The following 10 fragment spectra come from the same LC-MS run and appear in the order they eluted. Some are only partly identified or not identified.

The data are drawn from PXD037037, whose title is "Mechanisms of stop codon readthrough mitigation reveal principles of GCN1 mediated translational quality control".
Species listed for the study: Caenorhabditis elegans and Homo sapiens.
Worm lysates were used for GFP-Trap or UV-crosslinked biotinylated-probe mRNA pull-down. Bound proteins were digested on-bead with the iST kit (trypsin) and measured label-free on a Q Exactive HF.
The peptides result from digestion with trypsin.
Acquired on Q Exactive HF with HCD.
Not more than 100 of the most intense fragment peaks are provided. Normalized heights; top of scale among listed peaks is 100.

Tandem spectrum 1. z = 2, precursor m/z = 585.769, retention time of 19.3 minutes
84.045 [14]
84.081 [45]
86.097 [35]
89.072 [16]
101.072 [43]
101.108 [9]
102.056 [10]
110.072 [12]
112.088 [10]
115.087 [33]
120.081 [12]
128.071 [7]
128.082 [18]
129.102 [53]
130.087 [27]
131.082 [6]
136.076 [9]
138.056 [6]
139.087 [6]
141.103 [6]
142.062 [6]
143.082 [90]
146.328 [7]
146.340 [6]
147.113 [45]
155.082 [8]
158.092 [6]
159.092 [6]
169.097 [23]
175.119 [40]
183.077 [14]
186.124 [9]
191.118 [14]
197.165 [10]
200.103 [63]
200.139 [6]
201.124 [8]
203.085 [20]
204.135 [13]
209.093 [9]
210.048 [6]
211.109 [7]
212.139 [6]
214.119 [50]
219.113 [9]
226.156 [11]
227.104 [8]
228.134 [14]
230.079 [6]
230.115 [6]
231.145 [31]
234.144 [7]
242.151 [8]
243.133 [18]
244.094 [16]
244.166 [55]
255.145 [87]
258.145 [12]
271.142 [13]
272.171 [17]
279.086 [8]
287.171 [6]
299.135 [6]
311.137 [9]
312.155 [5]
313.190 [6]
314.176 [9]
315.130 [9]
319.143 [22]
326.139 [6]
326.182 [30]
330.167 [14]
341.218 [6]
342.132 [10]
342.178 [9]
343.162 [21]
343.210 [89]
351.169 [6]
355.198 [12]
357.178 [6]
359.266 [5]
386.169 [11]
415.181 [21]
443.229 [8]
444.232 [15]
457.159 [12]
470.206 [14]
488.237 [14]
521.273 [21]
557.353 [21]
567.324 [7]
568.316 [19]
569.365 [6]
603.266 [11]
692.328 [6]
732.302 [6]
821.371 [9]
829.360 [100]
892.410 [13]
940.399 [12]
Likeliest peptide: AAAQPEDDEPK, near certain, 99%
Specificity: one end was not made by the enzyme | Order not fixed by the main ion series: D8-E9
Peak assignments:
| m/z | ion |
|---|---|
| 84.045 | immonium E-H2O |
| 84.081 | immonium K-NH3 |
| 101.072 | immonium Q |
| 101.108 | immonium K |
| 102.056 | immonium E |
| 115.087 | a_2 |
| 129.102 | y_1-H2O |
| 130.087 | y_1-NH3 |
| 143.082 | b_2 |
| 147.113 | y_1 |
| 186.124 | a_3 |
| 214.119 | b_3 |
| 226.156 | y_2-H2O |
| 244.166 | y_2 |
| 271.142 | AAQ internal |
| 342.132 | PED internal |
| 342.178 | b_4 |
| 355.198 | y_3-H2O |
| 415.181 | y_7++ |
| 457.159 | PEDD internal |
| 470.206 | y_8-H2O++ |
| 488.237 | y_4 |
| 603.266 | y_5 |
| 732.302 | y_6 |
| 829.360 | y_7 |
| 940.399 | y_8-NH3 |

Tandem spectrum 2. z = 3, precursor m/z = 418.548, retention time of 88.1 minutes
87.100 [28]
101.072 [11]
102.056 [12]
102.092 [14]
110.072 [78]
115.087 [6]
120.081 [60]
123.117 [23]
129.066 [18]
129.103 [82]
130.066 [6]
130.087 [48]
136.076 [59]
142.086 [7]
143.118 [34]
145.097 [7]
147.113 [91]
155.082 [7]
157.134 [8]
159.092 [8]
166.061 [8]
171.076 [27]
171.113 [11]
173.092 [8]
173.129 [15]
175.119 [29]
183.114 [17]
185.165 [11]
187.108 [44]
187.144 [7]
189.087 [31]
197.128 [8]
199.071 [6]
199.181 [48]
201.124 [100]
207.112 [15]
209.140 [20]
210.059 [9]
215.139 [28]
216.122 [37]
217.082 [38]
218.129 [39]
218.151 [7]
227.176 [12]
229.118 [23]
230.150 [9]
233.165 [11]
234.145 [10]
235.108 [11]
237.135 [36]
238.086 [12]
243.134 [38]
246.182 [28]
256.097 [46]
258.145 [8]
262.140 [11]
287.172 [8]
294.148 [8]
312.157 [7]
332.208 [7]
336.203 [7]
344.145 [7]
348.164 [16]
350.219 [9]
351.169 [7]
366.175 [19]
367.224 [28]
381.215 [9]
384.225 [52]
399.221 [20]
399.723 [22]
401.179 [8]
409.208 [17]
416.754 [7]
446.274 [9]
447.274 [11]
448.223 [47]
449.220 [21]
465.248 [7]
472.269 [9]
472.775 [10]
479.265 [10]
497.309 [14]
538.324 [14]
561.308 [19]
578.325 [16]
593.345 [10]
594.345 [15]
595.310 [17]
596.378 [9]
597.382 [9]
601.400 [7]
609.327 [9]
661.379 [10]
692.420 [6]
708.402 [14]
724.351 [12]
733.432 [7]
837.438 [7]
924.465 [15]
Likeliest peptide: TDLSEIK(+58.01)FDK, likely, 75%
Peak assignments:
| m/z | ion |
|---|---|
| 102.056 | immonium E |
| 120.081 | immonium F |
| 129.103 | y_1-H2O |
| 130.087 | y_1-NH3 |
| 147.113 | y_1 |
| 189.087 | a_2 |
| 199.071 | b_2-H2O |
| 217.082 | b_2 |
| 262.140 | y_2 |
| 312.157 | b_3-H2O |
| 409.208 | y_3 |
| 595.310 | y_4 |
| 837.438 | y_6 |
| 924.465 | y_7 |

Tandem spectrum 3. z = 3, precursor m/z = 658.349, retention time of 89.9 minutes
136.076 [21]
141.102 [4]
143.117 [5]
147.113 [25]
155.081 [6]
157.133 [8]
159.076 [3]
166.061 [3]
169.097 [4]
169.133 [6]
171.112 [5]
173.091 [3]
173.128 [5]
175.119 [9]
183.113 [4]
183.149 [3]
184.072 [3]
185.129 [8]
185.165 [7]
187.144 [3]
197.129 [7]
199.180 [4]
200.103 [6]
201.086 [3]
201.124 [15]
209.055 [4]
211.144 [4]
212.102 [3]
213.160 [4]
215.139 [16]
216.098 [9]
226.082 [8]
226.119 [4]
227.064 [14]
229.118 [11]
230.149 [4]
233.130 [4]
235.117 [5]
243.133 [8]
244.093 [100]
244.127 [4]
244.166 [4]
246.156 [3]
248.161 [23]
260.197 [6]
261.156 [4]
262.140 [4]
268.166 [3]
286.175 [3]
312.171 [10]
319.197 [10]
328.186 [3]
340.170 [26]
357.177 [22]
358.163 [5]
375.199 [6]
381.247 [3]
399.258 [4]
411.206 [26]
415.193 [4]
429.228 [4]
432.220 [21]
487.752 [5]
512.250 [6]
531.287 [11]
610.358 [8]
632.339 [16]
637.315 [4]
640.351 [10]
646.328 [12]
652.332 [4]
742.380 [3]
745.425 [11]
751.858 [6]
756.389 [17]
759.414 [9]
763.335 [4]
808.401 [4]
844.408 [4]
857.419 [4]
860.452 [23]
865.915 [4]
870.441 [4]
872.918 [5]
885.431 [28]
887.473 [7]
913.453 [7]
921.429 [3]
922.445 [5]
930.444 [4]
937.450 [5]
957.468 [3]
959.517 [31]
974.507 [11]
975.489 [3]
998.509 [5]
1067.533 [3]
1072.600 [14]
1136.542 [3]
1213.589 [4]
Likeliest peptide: IRELEDELSQIGRGNDK isolated at M+1, very likely, 90%
Order not fixed by the main ion series: I1-D6, G12-N15
Peak assignments:
| m/z | ion |
|---|---|
| 147.113 | y_1 |
| 244.127 | y_2-H2O |
| 262.140 | y_2 |
| 415.193 | y_4-H2O |
| 487.752 | y_9++ |
| 646.328 | y_6 |
| 652.332 | p-NH3+++ |
| 742.380 | y_7-NH3 |
| 756.389 | b_6 |
| 759.414 | y_7 |
| 870.441 | y_8-NH3 |
| 885.431 | b_7 |
| 887.473 | y_8 |
| 913.453 | b_16++ |
| 957.468 | y_9-NH3 |
| 974.507 | y_9 |
| 998.509 | b_8 |
| 1067.533 | b_9-H2O |
| 1213.589 | b_10 |

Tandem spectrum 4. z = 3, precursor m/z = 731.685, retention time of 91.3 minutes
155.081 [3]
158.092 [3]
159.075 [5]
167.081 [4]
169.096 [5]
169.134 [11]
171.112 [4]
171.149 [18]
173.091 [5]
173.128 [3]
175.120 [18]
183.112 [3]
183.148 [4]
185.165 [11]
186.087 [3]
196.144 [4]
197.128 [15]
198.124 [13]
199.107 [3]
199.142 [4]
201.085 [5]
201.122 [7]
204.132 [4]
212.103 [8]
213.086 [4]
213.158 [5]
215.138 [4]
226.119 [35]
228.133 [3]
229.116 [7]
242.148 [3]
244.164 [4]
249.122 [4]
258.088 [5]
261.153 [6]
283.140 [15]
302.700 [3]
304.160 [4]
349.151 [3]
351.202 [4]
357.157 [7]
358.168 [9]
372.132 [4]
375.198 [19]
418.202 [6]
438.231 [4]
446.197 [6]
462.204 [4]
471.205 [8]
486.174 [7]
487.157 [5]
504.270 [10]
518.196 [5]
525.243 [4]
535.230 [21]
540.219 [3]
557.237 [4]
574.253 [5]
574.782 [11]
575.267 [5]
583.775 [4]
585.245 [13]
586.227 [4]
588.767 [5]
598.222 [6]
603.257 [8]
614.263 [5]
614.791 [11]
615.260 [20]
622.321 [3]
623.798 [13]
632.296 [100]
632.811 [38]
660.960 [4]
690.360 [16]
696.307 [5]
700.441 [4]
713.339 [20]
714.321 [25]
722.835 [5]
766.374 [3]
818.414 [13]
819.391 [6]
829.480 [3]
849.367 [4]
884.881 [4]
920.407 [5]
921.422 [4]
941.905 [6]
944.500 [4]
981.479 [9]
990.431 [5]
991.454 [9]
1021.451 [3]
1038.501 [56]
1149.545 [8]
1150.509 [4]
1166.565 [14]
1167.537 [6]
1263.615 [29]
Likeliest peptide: IVPNAGC(+57.02)DEEYDEALNRVK isolated at M+1, likely, 80%
Peak assignments:
| m/z | ion |
|---|---|
| 185.165 | a_2 |
| 213.158 | b_2 |
| 700.441 | y_6 |
| 829.480 | y_7 |
| 849.367 | y_14++ |
| 884.881 | y_15++ |
| 941.905 | y_16++ |
| 944.500 | y_8 |
| 990.431 | y_17++ |

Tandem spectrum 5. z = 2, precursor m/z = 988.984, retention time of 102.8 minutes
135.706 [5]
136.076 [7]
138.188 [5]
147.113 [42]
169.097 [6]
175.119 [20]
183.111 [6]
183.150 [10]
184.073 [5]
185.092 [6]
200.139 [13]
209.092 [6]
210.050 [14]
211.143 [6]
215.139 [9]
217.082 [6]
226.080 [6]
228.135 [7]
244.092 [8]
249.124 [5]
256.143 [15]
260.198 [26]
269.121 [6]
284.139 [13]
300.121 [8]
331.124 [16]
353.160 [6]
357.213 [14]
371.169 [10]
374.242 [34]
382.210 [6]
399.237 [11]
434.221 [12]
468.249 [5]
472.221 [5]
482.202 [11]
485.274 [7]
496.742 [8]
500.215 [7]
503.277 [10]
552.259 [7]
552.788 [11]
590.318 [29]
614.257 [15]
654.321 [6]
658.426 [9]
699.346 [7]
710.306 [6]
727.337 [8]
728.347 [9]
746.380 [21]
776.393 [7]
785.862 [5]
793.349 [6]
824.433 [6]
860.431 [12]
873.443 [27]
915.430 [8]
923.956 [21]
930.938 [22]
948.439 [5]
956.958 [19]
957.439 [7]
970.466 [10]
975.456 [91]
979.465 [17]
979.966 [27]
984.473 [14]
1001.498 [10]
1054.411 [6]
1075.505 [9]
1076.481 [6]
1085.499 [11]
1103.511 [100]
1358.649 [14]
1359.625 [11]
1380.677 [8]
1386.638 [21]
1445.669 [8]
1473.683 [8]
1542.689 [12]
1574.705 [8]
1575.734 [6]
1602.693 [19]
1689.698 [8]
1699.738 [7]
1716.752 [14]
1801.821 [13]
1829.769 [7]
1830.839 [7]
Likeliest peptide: EIRFAENDQPWSENIK isolated at M+1, near certain, 99%
Order not fixed by the main ion series: I2-R3, F4-A5
Peak assignments:
| m/z | ion |
|---|---|
| 147.113 | y_1 |
| 200.139 | NI-CO internal |
| 215.139 | a_2 |
| 217.082 | SE internal |
| 228.135 | NI internal |
| 244.092 | EN internal |
| 256.143 | PW-CO internal |
| 260.198 | y_2 |
| 284.139 | PW internal |
| 331.124 | SEN internal |
| 353.160 | PWS-H2O internal |
| 357.213 | y_3-NH3 |
| 371.169 | PWS internal |
| 374.242 | y_3 |
| 382.210 | b_3-NH3 |
| 399.237 | b_3 |
| 485.274 | y_4-H2O |
| 500.215 | PWSE internal |
| 503.277 | y_4 |
| 552.259 | b_9++ |
| 590.318 | y_5 |
| 614.257 | PWSEN internal |
| 727.337 | PWSENI internal |
| 728.347 | b_12-H2O++ |
| 746.380 | b_6 |
| 776.393 | y_6 |
| 793.349 | b_13-NH3++ |
| 860.431 | b_7 |
| 873.443 | y_7 |
| 915.430 | b_15++ |
| 923.956 | y_15++ |
| 957.439 | b_8-H2O |
| 975.456 | b_8 |
| 979.465 | p-H2O++ |
| 979.966 | p-NH3++ |
| 984.473 | y_8-NH3 |
| 1001.498 | y_8 |
| 1085.499 | b_9-H2O |
| 1103.511 | b_9 |
| 1358.649 | a_11 |
| 1359.625 | y_11 |
| 1386.638 | b_11 |
| 1473.683 | b_12 |
| 1602.693 | b_13 |
| 1699.738 | b_14-NH3 |
| 1716.752 | b_14 |

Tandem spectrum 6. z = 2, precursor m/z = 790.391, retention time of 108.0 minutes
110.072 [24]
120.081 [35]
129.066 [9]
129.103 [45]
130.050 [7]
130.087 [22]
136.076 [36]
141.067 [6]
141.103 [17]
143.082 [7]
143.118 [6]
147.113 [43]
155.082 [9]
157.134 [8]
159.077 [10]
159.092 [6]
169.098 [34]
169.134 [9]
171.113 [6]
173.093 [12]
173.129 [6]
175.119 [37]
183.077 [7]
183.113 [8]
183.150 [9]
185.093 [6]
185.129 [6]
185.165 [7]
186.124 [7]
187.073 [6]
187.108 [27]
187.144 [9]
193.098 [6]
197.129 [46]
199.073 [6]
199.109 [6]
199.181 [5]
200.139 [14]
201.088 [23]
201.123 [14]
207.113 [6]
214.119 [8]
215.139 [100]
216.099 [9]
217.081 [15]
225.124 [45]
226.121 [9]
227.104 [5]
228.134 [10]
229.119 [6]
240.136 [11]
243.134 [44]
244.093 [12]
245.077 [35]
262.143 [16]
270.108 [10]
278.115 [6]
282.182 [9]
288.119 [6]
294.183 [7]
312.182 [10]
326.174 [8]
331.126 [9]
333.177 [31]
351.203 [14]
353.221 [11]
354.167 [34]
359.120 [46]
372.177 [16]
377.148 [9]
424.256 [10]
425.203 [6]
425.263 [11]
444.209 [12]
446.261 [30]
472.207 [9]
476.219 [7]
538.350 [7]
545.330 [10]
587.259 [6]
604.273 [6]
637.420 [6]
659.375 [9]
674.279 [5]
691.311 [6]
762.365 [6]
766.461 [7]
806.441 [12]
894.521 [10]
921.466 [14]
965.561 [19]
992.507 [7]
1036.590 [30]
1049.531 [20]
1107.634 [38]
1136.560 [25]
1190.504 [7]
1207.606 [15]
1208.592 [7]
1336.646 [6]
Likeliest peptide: ELEASGADFNVIADK isolated at M+1, near certain, 99%
Order not fixed by the main ion series: E1-L2
Peak assignments:
| m/z | ion |
|---|---|
| 120.081 | immonium F |
| 129.103 | y_1-H2O |
| 130.087 | y_1-NH3 |
| 147.113 | y_1 |
| 215.139 | a_2 |
| 216.099 | ASG internal |
| 225.124 | b_2-H2O |
| 243.134 | b_2 |
| 244.093 | GAD internal |
| 262.143 | y_2 |
| 270.108 | EAS-H2O internal |
| 288.119 | EAS internal |
| 331.126 | SGAD internal |
| 333.177 | y_3 |
| 354.167 | b_3-H2O |
| 372.177 | b_3 |
| 377.148 | DFN internal |
| 425.203 | b_4-H2O |
| 446.261 | y_4 |
| 545.330 | y_5 |
| 659.375 | y_6 |
| 806.441 | y_7 |
| 921.466 | y_8 |
| 992.507 | y_9 |
| 1049.531 | y_10 |
| 1136.560 | y_11 |
| 1207.606 | y_12 |
| 1336.646 | y_13 |

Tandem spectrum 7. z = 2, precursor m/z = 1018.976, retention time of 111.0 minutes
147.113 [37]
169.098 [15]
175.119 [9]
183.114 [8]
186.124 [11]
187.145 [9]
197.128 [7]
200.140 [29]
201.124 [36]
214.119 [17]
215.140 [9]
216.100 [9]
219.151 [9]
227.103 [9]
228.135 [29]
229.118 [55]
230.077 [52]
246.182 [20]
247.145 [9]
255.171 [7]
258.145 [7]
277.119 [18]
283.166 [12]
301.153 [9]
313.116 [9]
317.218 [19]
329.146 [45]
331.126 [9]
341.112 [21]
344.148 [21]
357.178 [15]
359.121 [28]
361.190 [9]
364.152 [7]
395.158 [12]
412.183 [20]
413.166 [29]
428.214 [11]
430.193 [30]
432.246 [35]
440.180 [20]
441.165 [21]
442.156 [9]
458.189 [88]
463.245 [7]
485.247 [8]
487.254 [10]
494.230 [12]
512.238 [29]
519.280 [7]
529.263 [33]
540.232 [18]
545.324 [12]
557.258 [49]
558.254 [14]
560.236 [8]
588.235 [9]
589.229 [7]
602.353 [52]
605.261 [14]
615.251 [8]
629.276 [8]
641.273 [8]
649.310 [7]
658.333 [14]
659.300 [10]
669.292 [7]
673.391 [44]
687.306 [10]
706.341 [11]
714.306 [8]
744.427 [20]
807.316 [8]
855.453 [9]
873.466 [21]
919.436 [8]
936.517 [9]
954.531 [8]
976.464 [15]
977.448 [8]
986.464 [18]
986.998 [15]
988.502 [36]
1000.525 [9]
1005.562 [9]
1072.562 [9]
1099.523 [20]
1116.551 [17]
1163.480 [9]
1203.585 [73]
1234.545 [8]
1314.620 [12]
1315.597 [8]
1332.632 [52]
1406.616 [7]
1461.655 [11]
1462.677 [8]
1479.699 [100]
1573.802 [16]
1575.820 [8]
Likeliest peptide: VEDNVFESQDEAAGLDAVK isolated at M+1, near certain, 99%
Order not fixed by the main ion series: V1-E2
Peak assignments:
| m/z | ion |
|---|---|
| 147.113 | y_1 |
| 186.124 | NV-CO internal |
| 201.124 | a_2 |
| 214.119 | NV internal |
| 216.100 | SQ internal |
| 219.151 | VF-CO internal |
| 229.118 | b_2 |
| 230.077 | DN internal |
| 246.182 | y_2 |
| 247.145 | VF internal |
| 277.119 | FE internal |
| 313.116 | SQD-H2O internal |
| 317.218 | y_3 |
| 329.146 | DNV internal |
| 331.126 | SQD internal |
| 341.112 | EDN-H2O internal |
| 344.148 | b_3 |
| 357.178 | AGLD internal |
| 359.121 | EDN internal |
| 361.190 | NVF internal |
| 364.152 | FES internal |
| 430.193 | a_4 |
| 432.246 | y_4 |
| 440.180 | b_4-H2O |
| 441.165 | b_4-NH3 |
| 458.189 | b_4 |
| 529.263 | a_5 |
| 540.232 | b_5-NH3 |
| 545.324 | y_5 |
| 557.258 | b_5 |
| 602.353 | y_6 |
| 673.391 | y_7 |
| 687.306 | b_6-NH3 |
| 744.427 | y_8 |
| 855.453 | y_9-H2O |
| 873.466 | y_9 |
| 988.502 | y_10 |
| 1099.523 | y_11-NH3 |
| 1116.551 | y_11 |
| 1163.480 | b_10 |
| 1203.585 | y_12 |
| 1314.620 | y_13-H2O |
| 1315.597 | y_13-NH3 |
| 1332.632 | y_13 |
| 1462.677 | y_14-NH3 |
| 1479.699 | y_14 |

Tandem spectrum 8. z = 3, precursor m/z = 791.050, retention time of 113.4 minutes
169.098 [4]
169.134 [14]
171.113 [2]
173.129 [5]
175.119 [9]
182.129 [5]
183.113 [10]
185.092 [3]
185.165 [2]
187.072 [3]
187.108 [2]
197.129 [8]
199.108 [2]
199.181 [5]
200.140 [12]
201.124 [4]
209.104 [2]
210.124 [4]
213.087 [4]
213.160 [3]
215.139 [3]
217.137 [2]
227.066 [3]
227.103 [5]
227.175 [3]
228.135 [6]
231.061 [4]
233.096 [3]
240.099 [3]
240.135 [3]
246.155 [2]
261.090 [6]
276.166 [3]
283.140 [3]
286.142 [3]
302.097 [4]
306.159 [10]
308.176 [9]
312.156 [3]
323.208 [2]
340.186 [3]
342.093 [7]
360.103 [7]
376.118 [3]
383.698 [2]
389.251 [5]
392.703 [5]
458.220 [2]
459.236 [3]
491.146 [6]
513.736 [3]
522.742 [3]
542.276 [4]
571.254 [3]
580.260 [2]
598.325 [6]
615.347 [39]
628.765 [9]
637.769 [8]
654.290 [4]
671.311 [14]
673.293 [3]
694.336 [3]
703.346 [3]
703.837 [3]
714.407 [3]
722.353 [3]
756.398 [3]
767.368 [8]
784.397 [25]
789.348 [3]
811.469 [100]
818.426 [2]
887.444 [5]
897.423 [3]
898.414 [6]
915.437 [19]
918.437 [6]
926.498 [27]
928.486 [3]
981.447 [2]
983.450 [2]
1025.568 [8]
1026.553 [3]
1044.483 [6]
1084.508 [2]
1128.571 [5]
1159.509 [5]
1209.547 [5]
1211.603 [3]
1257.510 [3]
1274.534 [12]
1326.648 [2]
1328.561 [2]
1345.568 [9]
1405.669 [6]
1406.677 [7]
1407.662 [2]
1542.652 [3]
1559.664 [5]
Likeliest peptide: QARGEELMEDDAVDPVPEITR isolated at M+1, near certain, 99%
Order not fixed by the main ion series: Q1-E5, P17-E18
Peak assignments:
| m/z | ion |
|---|---|
| 169.134 | PV-CO internal |
| 171.113 | AV internal |
| 175.119 | y_1 |
| 185.092 | DP-CO internal |
| 187.072 | GE internal |
| 197.129 | PV internal |
| 199.108 | PE-CO internal |
| 213.087 | DP internal |
| 215.139 | IT internal |
| 227.103 | PE internal |
| 231.061 | DD internal |
| 233.096 | ME-CO internal |
| 261.090 | ME internal |
| 276.166 | y_2 |
| 286.142 | DAV internal |
| 302.097 | DDA internal |
| 308.176 | y_5++ |
| 312.156 | VDP internal |
| 340.186 | PEI internal |
| 342.093 | EDD-H2O internal |
| 360.103 | EDD internal |
| 376.118 | MED internal |
| 383.698 | b_7-H2O++ |
| 389.251 | y_3 |
| 392.703 | b_7++ |
| 458.220 | b_8++ |
| 491.146 | MEDD internal |
| 513.736 | b_9-H2O++ |
| 522.742 | b_9++ |
| 542.276 | b_5 |
| 571.254 | b_10-H2O++ |
| 580.260 | b_10++ |
| 598.325 | y_5-NH3 |
| 615.347 | y_5 |
| 628.765 | b_11-H2O++ |
| 637.769 | b_11++ |
| 654.290 | b_6-NH3 |
| 671.311 | b_6 |
| 673.293 | b_12++ |
| 714.407 | y_6 |
| 756.398 | a_7 |
| 767.368 | b_7-NH3 |
| 784.397 | b_7 |
| 811.469 | y_7 |
| 887.444 | a_8 |
| 897.423 | b_8-H2O |
| 898.414 | b_8-NH3 |
| 915.437 | b_8 |
| 926.498 | y_8 |
| 1025.568 | y_9 |
| 1044.483 | b_9 |
| 1159.509 | b_10 |
| 1257.510 | b_11-NH3 |
| 1274.534 | b_11 |
| 1326.648 | y_12 |
| 1328.561 | b_12-NH3 |
| 1345.568 | b_12 |
| 1542.652 | b_14-NH3 |
| 1559.664 | b_14 |

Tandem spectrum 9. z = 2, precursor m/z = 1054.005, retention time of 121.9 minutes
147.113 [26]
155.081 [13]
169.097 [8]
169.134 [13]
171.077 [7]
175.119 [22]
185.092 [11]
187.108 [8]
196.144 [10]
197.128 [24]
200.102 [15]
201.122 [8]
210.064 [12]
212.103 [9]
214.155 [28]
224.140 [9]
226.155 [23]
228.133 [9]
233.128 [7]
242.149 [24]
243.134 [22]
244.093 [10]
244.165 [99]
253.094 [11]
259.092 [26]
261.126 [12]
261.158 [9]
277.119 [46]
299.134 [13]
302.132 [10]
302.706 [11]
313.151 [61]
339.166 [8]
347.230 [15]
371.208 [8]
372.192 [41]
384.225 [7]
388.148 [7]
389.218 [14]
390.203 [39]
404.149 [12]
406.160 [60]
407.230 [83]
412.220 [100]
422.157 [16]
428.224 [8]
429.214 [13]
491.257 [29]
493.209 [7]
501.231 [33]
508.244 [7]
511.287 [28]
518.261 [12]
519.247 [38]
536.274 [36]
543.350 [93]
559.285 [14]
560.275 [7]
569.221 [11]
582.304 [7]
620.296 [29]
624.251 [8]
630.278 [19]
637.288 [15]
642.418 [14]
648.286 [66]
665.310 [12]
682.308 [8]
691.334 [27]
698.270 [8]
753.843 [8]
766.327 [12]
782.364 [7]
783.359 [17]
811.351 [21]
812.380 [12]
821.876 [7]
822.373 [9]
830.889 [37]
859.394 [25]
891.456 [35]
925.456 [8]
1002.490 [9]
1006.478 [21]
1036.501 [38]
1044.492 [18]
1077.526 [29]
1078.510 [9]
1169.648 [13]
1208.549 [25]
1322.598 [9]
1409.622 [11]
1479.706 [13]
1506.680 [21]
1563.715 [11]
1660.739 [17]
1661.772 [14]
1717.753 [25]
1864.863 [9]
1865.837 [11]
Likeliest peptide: QLFGPGPSNMADSIAETQSR isolated at M+1, near certain, 99%
Order not fixed by the main ion series: Q1-L2, S13-I14, Q18-S19
Peak assignments:
| m/z | ion |
|---|---|
| 175.119 | y_1 |
| 212.103 | GPG internal |
| 214.155 | a_2 |
| 224.140 | b_2-H2O |
| 242.149 | b_2 |
| 299.134 | PSN internal |
| 302.132 | AET internal |
| 339.166 | PGPS internal |
| 371.208 | b_3-H2O |
| 372.192 | b_3-NH3 |
| 389.218 | b_3 |
| 390.203 | y_3 |
| 428.224 | b_4-H2O |
| 429.214 | b_4-NH3 |
| 491.257 | y_4 |
| 582.304 | b_6-H2O |
| 620.296 | y_5 |
| 691.334 | y_6 |
| 753.843 | y_14++ |
| 782.364 | y_15++ |
| 821.876 | y_16-H2O++ |
| 822.373 | y_16-NH3++ |
| 830.889 | y_16++ |
| 859.394 | y_17++ |
| 891.456 | y_8 |
| 1006.478 | y_9 |
| 1044.492 | p-H2O++ |
| 1077.526 | y_10 |
| 1208.549 | y_11 |
| 1322.598 | y_12 |
| 1409.622 | y_13 |
| 1506.680 | y_14 |
| 1563.715 | y_15 |
| 1660.739 | y_16 |
| 1717.753 | y_17 |
| 1864.863 | y_18 |

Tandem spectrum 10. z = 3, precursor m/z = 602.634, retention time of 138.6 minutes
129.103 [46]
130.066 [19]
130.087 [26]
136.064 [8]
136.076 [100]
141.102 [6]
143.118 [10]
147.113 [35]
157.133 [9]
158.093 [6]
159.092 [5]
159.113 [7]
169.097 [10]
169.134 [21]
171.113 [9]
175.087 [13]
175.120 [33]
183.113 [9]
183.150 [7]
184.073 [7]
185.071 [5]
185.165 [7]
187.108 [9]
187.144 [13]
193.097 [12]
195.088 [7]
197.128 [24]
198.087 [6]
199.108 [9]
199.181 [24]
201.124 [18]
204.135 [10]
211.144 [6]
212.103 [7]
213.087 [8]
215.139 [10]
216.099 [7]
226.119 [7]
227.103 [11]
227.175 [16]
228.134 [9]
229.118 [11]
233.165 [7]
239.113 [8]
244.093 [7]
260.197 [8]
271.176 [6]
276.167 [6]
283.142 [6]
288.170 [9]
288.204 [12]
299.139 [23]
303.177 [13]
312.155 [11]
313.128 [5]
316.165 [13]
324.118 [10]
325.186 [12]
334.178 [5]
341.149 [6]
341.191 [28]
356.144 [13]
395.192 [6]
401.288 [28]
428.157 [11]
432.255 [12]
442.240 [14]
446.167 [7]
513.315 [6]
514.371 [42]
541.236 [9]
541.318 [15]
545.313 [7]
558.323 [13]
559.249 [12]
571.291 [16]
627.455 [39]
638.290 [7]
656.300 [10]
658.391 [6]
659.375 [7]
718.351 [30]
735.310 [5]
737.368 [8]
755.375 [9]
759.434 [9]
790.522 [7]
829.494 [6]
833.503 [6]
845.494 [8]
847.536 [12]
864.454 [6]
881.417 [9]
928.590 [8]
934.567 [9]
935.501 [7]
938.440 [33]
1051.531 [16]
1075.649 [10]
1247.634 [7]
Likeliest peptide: LW(+15.99)QDPVLGYFETHGK, likely, 75%
Peak assignments:
| m/z | ion |
|---|---|
| 129.103 | y_1-H2O |
| 130.087 | y_1-NH3 |
| 136.076 | immonium Y |
| 147.113 | y_1 |
| 159.092 | immonium W |
| 187.108 | y_2-NH3 |
| 204.135 | y_2 |
| 288.170 | a_2 |
| 312.155 | DPV internal |
| 316.165 | b_2 |
| 334.178 | LGY internal |
| 341.149 | QDP internal |
| 341.191 | y_3 |
| 442.240 | y_4 |
| 446.167 | W(+15.99)QD internal |
| 541.236 | b_4-H2O |
| 559.249 | b_4 |
| 571.291 | y_5 |
| 638.290 | b_5-H2O |
| 656.300 | b_5 |
| 718.351 | y_6 |
| 737.368 | b_6-H2O |
| 755.375 | b_6 |
| 881.417 | y_7 |
| 938.440 | y_8 |
| 1051.531 | y_9 |
| 1247.634 | y_11 |